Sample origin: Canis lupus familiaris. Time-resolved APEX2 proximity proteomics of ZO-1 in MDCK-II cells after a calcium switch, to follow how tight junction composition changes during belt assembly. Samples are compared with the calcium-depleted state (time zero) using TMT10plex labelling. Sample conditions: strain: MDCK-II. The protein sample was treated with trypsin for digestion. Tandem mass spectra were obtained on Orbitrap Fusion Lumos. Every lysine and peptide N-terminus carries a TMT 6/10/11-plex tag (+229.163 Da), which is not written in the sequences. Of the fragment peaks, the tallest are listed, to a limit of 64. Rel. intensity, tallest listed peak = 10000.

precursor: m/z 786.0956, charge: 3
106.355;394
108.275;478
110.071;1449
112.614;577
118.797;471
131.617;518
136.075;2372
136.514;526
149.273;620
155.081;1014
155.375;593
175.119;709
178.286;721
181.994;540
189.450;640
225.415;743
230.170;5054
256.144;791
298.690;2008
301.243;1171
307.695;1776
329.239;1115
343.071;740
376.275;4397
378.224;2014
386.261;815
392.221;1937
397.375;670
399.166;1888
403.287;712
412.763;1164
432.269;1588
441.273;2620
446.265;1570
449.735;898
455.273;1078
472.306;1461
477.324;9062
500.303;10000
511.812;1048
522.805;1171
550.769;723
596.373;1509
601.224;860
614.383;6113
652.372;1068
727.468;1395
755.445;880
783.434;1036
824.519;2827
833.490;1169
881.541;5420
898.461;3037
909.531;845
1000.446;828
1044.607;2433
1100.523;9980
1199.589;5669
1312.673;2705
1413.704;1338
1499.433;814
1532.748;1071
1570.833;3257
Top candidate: VGNPWDSDVLYGPLHTK - very high
Elemental formula: C103[13C]8H168N24[15N]2O30
Precursor mass error: +0.9 ppm
Cleavages seen: 14 of 16
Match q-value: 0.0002
Precursor neutral mass: 2355.265 Da
Order not shown by the fragments: P4-W5, S7-D8
Peak labels: 500.303 is b(3), 1100.523 is b(8), 477.324 is y(2), 614.383 is y(3), 1199.589 is b(9), 881.541 is y(6), 230.170 is whole tag, 376.275 is y(1), 898.461 is b(6), 824.519 is y(5), 1312.673 is b(10), 441.273 is y(6)++, 1044.607 is y(7), 136.075 is immonium Y, 298.690 is y(3)-H2O++, 399.166 is internal-PWD, 307.695 is y(3)++, 432.269 is y(6)-H2O++, 596.373 is y(3)-H2O, 472.306 is a(3), 110.071 is immonium H, 727.468 is y(4), 301.243 is a(1), 522.805 is y(7)++, 412.763 is y(5)++, 329.239 is b(1), 1532.748 is b(12), 783.434 is b(5), 155.081 is internal-GP, 755.445 is a(5), 601.224 is internal-PWDSD, 386.261 is b(2)